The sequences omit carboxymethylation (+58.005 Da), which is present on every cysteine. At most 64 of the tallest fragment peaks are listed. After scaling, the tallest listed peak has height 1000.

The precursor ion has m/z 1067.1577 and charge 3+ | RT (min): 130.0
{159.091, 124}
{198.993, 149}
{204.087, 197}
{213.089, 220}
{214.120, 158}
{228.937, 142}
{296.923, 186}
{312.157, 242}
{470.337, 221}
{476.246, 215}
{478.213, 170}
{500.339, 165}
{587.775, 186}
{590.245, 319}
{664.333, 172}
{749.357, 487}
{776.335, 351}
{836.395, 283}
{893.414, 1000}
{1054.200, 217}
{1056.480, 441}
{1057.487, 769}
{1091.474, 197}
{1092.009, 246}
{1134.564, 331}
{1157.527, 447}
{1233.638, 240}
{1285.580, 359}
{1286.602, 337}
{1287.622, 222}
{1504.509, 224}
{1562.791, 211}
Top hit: LLPDVYDWPVATDNWEQTYGSSWTAER, probability 0.90
Modified residues: none
Molecular formula: C146H203N35O47
Precursor mass error: -1.8 ppm
Backbone bonds with an ion: 7 of 26
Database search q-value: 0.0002
Neutral mass: 3198.451 Da
Peak assignments: immonium W (159.09), int PDV (312.16), y4+ (476.25), int PDVYD (590.25), y6+ (749.36), y7+ (836.40), y8+ (893.41), y9+ (1056.48), y10+ (1157.53), y11+ (1285.58)

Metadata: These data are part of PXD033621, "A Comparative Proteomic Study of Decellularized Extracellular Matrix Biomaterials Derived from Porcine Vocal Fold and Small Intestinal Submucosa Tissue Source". Organism(s): Sus scrofa. The sample: material: vocal fold; treatment: decellularized. Proteolytic enzyme: trypsin. Instrument: Orbitrap Fusion.